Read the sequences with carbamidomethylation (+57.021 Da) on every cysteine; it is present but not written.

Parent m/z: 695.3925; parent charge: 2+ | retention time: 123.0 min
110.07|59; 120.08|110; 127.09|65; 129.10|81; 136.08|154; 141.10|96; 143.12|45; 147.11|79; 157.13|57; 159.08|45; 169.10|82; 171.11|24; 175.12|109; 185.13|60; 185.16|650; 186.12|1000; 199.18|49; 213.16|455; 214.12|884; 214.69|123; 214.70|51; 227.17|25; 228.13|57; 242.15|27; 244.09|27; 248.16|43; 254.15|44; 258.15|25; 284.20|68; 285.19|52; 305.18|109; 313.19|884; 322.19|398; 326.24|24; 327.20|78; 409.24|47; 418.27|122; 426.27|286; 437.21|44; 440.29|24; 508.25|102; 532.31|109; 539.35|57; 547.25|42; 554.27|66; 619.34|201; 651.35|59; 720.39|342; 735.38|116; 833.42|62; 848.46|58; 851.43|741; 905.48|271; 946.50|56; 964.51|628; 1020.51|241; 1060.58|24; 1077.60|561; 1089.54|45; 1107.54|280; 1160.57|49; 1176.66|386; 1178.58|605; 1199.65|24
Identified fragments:
ion	m/z
y1	147.11
y2	248.16
y3	305.18
y4	418.27
y5	532.31
y6	619.34
y7	720.39
y8	851.43
y9	964.51
y10	1077.60
y11	1176.66
b2	214.12
b3	313.19
b4	426.27
b5	539.35
y1-18	129.10
y8-18	833.42
y9-18	946.50
b4-17	409.24
a2	186.12
a3	285.19
internal LG-28	143.12
internal GT	159.08
internal LG	171.11
internal VL-28	185.16
internal LI-28	199.18
internal VL	213.16
internal LI	227.17
internal NL	228.13
internal VLI	326.24
Top hit: NVVLIMTSNLGTK, probability 99%
Mods: none
Molecular formula: C60H108N16O19S
Calculated mass: 1388.7697 Da
Share of listed intensity explained: 69%
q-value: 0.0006
Residues the ladder does not order: N1-V2

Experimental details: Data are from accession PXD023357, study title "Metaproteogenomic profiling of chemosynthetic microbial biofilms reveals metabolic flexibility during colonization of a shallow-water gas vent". Metaproteogenomic study of filamentous chemosynthetic microbial biofilms at a shallow-water CO2/H2S gas vent, comparing a young biofilm (grown 4 days on glass slides) with an established filament community on rocks. One sample of each stage was analysed by label-free metaproteomics, with metagenomes used for protein identification. Conditions of this sample: organism: microbial mat metagenome (Epsilon- and Gammaproteobacteria); material: filamentous microbial biofilm; setting: shallow-water marine gas vent, about 3 m depth; extract: total protein, Laemmli buffer and urea, in-gel trypsin digest; method: label-free nanoLC-MS/MS, C18, Q Exactive HF, data-dependent acquisition. The peptides result from digestion with trypsin.